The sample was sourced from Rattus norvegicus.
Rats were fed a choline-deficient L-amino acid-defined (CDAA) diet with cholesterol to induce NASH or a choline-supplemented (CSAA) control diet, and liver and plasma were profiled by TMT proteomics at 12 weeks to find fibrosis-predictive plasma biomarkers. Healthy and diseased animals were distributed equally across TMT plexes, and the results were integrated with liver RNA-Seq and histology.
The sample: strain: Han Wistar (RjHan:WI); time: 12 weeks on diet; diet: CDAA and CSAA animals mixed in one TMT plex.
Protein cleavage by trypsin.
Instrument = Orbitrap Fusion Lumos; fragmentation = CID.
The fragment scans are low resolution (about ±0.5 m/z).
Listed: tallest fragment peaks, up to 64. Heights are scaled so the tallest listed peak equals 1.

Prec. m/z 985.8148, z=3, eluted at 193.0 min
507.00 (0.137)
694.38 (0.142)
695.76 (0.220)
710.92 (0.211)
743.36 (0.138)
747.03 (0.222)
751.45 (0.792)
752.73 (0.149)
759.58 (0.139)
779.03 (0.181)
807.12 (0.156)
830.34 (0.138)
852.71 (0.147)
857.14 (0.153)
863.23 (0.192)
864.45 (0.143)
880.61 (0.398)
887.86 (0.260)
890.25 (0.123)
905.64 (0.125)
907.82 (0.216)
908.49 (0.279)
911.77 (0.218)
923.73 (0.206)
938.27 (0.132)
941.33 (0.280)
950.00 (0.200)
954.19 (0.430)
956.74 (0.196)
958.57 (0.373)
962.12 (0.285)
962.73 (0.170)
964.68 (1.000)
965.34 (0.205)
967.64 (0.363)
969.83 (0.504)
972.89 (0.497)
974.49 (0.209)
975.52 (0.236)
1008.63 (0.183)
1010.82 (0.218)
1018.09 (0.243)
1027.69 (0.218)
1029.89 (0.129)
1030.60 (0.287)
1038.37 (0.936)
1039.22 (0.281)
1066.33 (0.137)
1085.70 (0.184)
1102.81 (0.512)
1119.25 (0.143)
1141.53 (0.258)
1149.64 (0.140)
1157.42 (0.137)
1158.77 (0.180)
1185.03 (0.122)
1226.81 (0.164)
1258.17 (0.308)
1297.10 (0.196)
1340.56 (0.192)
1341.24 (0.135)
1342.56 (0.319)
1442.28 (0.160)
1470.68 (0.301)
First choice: (ac)-M(ox)NFSGK(tmt)YQVQSQENFEPFMK(tmt)
Certainty: 90%
Modifications: acetylation on the N-terminus, oxidation on M1, a TMT 6/10/11-plex tag on K6 and a TMT 6/10/11-plex tag on K20
Formula: C127[13C]8H201N29[15N]2O39S2
Mass error: -4.2 ppm
Explained intensity: 32%
Backbone bonds with an ion: 7 of 19
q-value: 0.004
Protein: Fatty acid-binding protein, liver (Fabp1, P02692)
Location: 1-20
Precursor neutral mass: 2954.423 Da
Residues the ladder does not order: M1-Q8, S11-E13, P17-K20
Assignments: 743.36 y10++; 751.45 y4; 857.14 y12++; 880.61 y5; 907.82 b13++; 964.68 b14++; 1027.69 y6; 1038.37 b15++; 1102.81 b16++; 1141.53 y7; 1342.56 b9; 1470.68 b10